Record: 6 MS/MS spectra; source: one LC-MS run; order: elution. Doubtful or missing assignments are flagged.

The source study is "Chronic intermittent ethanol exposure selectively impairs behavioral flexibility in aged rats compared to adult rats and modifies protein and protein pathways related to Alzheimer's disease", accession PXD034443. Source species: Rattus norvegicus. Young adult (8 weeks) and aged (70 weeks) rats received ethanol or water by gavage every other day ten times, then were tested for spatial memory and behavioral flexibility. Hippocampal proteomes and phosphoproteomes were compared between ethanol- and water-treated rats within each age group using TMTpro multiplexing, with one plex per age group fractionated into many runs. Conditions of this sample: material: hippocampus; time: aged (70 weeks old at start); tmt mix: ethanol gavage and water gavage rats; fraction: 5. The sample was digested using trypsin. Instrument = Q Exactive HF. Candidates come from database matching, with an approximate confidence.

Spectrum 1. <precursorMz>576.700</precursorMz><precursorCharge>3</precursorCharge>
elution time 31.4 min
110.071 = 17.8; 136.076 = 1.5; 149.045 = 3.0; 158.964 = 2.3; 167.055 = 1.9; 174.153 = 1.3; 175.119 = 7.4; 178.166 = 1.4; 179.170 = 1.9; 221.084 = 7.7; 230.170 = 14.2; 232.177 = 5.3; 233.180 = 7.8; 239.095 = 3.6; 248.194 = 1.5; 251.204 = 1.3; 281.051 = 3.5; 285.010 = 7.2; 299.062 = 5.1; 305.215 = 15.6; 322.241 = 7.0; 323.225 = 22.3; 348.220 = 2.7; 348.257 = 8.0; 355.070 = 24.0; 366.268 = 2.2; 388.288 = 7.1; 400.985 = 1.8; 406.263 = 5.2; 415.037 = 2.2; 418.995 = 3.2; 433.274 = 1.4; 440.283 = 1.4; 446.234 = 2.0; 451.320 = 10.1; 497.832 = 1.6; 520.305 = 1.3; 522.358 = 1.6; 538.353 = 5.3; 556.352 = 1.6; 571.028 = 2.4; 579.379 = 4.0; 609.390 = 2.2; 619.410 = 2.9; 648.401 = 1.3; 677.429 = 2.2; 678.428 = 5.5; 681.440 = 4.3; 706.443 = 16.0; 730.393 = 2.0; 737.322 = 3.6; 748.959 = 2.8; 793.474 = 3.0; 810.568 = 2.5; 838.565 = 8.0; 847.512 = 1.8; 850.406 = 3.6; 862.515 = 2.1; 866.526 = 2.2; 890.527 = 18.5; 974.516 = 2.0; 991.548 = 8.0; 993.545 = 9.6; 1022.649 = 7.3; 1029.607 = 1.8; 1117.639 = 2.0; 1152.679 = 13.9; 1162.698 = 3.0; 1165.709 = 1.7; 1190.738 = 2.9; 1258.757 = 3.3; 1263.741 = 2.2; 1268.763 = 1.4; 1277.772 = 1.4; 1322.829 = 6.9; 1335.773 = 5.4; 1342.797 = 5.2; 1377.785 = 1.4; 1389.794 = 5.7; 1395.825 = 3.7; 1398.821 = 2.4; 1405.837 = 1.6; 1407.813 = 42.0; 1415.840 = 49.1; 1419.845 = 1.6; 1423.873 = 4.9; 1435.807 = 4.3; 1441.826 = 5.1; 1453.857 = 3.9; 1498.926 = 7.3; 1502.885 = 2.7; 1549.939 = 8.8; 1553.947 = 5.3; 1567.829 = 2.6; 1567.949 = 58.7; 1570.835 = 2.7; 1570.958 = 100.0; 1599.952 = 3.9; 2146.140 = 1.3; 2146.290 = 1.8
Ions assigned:
890.527 y6
706.443 y4
305.215 tag ion
451.320 y1
838.565 b2
1022.649 b4
1322.829 y7
538.353 y2
406.263 b1
793.474 y5
1190.738 b6
810.568 a2
571.028 parent-NH3+++
609.390 y3
1277.772 b7
Candidate: (tmtpro)-TK(tmtpro)PSPASK(tmtpro) (high, 90%)
Calculated monoisotopic mass: 1727.0763 Da | Protein's organism: Rattus norvegicus | Order not shown by the fragments: none

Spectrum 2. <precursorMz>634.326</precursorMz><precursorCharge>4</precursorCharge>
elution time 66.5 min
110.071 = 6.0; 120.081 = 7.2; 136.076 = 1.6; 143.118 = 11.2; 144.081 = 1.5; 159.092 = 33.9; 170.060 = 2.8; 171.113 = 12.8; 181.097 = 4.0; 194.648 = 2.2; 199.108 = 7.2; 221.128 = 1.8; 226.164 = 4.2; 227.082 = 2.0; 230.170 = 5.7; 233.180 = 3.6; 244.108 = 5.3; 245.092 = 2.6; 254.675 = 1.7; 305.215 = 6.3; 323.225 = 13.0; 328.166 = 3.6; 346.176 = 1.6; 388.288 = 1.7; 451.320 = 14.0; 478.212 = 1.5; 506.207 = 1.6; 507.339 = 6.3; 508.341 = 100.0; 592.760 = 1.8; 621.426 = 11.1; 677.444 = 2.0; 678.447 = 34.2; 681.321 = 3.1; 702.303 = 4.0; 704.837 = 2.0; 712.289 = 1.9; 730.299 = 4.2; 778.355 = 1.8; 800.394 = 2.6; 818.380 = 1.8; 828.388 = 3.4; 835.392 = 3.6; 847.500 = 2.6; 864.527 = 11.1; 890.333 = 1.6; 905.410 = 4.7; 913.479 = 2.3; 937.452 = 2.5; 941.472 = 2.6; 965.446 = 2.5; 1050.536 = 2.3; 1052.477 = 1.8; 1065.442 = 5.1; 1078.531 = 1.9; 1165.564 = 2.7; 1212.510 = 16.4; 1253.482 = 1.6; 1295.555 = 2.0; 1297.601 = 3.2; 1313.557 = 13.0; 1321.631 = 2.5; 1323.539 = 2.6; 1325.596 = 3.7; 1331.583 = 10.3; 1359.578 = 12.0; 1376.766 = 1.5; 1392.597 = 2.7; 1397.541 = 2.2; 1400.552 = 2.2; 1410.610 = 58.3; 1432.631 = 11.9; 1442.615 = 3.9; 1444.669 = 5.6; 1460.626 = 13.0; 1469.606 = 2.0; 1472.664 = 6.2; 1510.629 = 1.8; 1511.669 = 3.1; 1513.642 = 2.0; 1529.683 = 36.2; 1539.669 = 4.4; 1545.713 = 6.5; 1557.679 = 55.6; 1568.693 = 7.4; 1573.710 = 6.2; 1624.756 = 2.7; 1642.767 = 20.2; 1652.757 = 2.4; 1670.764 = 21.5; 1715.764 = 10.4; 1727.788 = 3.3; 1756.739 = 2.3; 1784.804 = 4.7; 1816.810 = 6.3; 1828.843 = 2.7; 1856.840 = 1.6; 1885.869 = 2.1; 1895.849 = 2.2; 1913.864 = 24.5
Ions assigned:
508.341 y2
1410.610 b9
1557.679 b10
1529.683 a10
678.447 y4
159.092 imm(W)
1913.864 b13
1670.764 b11
1642.767 a11
451.320 y1
171.113 int(GI)
143.118 int(GI-CO)
621.426 y3
864.527 y5
120.081 imm(F)
305.215 tag ion
110.071 imm(H)
244.108 int(WG)
1539.669 b10-H2O
226.164 y1++
1392.597 b9-H2O
1828.843 a12
847.500 y5-NH3
1652.757 b11-H2O
1895.849 b13-H2O
1885.869 a13
254.675 y2++
1856.840 b12
Candidate: (tmtpro)-PTFC(cam)SHC(cam)TDFIWGIGK(tmtpro) (high, 90%)
Calculated monoisotopic mass: 2533.2743 Da | Protein's organism: Rattus norvegicus | Order not shown by the fragments: P1-D9

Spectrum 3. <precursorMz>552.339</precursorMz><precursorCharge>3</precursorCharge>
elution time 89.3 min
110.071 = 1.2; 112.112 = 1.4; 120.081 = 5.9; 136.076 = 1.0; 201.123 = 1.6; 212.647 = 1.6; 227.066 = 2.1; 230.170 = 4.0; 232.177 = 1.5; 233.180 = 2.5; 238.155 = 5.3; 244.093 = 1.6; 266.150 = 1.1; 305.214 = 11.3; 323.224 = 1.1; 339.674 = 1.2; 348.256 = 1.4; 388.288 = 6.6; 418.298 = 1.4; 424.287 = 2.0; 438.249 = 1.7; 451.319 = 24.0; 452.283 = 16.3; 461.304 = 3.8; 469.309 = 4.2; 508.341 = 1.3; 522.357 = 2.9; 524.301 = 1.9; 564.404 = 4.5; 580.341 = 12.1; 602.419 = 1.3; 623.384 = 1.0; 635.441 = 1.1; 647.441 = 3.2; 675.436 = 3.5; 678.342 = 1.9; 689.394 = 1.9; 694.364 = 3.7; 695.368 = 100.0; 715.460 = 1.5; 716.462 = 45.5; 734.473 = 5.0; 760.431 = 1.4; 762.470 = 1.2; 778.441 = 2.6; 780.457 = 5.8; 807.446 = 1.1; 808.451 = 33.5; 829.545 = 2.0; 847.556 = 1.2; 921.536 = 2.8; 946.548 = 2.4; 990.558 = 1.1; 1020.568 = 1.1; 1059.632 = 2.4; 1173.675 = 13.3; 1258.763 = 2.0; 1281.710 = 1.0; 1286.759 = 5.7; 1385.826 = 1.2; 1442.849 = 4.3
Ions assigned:
695.368 b3
716.462 y4-H2O
808.451 b4
451.319 y1
452.283 b1
580.341 b2
305.214 tag ion
120.081 imm(F)
780.457 a4
734.473 y4
564.404 y2
647.441 y3
921.536 b5
829.545 y5-H2O
678.342 b3-NH3
201.123 int(IS)
244.093 int(QD)
847.556 y5
990.558 b6-H2O
Candidate: (tmtpro)-FQDLIST(-h2o)IK(tmtpro) (moderate, 75%) or (tmtpro)-FQDLIS(-h2o)TIK(tmtpro) (very low, 15%)
The doubt is over which residue is modified.
Protein's organism: Rattus norvegicus

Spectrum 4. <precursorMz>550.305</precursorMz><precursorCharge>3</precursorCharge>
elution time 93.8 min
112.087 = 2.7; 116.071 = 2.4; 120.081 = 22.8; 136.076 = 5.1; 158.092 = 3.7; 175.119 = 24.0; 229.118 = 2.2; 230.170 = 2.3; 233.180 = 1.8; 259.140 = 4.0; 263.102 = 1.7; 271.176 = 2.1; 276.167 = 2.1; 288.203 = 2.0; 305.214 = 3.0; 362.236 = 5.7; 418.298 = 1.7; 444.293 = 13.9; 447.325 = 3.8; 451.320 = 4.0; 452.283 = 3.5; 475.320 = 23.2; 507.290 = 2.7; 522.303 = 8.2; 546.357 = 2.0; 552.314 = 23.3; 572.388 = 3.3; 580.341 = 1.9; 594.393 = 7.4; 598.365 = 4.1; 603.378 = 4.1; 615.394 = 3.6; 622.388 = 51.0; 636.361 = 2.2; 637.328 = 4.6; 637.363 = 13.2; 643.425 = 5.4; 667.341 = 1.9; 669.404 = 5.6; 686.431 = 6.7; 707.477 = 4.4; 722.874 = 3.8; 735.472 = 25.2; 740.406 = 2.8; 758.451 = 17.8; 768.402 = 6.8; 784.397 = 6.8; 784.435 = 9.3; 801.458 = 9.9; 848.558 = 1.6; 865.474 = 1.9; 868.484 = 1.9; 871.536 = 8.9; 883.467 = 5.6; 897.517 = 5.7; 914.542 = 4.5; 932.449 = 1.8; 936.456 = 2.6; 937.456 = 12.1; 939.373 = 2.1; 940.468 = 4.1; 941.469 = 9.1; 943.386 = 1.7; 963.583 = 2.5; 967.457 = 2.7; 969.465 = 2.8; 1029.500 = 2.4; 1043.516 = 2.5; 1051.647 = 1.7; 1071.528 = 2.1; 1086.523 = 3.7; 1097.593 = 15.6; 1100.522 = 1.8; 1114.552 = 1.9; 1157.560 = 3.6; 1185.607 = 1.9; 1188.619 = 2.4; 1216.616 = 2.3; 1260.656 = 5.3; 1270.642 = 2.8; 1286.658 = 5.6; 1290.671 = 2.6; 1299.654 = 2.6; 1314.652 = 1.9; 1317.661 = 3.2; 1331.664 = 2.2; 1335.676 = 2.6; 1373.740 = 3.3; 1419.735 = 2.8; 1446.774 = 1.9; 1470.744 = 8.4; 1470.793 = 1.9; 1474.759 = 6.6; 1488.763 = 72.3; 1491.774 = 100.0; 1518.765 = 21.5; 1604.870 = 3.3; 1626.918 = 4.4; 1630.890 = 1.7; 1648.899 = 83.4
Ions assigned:
1648.899 parent
175.119 y1
552.314 y4
475.320 b2
120.081 imm(F)
1097.593 b8
784.397 y6-H2O
362.236 b1
1260.656 b9
136.076 imm(Y)
603.378 b4
259.140 y2-NH3
447.325 a2
158.092 y1-NH3
1086.523 y9-NH3
1157.560 y10-NH3
1373.740 b10
305.214 tag ion
1270.642 y11-NH3
112.087 imm(R-NH3)
1029.500 y8-NH3
276.167 y2
546.357 b3
932.449 y7-NH3
Candidate: (tmtpro)-GLAGPFLDYLTR with a sodium ion in place of a proton (+21.982 Da); the site is not settled (high, 90%)
Protein's organism: Rattus norvegicus

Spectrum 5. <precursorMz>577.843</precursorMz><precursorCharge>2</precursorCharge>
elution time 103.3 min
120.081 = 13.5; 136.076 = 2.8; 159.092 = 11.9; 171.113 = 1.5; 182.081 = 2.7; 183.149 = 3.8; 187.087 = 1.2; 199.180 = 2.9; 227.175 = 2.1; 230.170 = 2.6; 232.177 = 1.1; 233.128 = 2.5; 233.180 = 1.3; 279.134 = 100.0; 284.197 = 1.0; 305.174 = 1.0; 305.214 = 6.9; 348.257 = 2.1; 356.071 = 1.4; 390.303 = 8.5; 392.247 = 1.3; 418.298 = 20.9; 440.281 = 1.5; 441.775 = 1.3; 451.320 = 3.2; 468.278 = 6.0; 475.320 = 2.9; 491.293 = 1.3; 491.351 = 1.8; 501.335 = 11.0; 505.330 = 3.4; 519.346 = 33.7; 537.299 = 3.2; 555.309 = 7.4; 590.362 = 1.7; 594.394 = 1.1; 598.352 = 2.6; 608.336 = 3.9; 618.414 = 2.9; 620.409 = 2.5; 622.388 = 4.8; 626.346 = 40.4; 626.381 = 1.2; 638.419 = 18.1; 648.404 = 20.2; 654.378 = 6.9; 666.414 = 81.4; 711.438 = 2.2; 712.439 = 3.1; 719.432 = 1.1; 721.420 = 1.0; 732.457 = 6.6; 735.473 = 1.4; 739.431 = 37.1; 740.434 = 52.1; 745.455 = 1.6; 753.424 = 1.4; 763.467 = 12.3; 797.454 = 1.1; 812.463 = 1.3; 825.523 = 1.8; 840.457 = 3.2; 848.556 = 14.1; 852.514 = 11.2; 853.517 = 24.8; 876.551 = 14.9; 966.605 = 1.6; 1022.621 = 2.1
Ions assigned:
279.134 y2
666.414 b3
519.346 b2
418.298 b1
648.404 b3-H2O
638.419 a3
876.551 b5
848.556 a5
120.081 imm(F)
763.467 b4
501.335 b2-H2O
390.303 a1
305.214 tag ion
136.076 imm(Y)
182.081 y1
491.351 a2
745.455 b4-H2O
735.473 a4
Candidate: (tmtpro)-LTFPLPY (very high, 98%)
Calculated monoisotopic mass: 1153.6708 Da | Protein's organism: Rattus norvegicus | Order not shown by the fragments: none

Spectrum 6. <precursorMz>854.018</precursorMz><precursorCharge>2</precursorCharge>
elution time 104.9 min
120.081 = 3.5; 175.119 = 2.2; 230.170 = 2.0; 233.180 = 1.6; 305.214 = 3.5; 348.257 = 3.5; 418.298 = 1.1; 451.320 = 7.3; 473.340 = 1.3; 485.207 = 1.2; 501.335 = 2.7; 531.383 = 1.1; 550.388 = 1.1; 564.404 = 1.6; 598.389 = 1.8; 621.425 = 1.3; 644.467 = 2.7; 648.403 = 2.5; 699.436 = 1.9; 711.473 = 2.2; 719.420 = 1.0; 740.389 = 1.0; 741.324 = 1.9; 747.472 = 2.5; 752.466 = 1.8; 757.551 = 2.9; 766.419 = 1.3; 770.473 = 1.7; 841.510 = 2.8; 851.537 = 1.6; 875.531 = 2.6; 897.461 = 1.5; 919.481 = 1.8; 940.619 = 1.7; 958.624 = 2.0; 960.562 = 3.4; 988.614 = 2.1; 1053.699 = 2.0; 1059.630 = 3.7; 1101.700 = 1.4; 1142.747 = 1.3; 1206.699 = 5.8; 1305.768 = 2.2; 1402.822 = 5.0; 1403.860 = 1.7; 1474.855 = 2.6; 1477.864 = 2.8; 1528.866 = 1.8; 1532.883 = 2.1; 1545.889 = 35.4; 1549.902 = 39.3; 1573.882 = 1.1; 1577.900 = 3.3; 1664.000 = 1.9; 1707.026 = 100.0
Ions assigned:
1707.026 parent
1206.699 y10
1059.630 y9
120.081 imm(F)
305.214 tag ion
960.562 y8
501.335 b2
875.531 b5
747.472 b4
648.403 b3
175.119 y1
1305.768 y11
988.614 b6
1101.700 b7
473.340 a2
719.420 y6
Candidate: (tmtpro)-PVFVQLLQGVFR (high, 90%)
Calculated monoisotopic mass: 1706.0204 Da | Protein's organism: Rattus norvegicus | Order not shown by the fragments: Q8-F11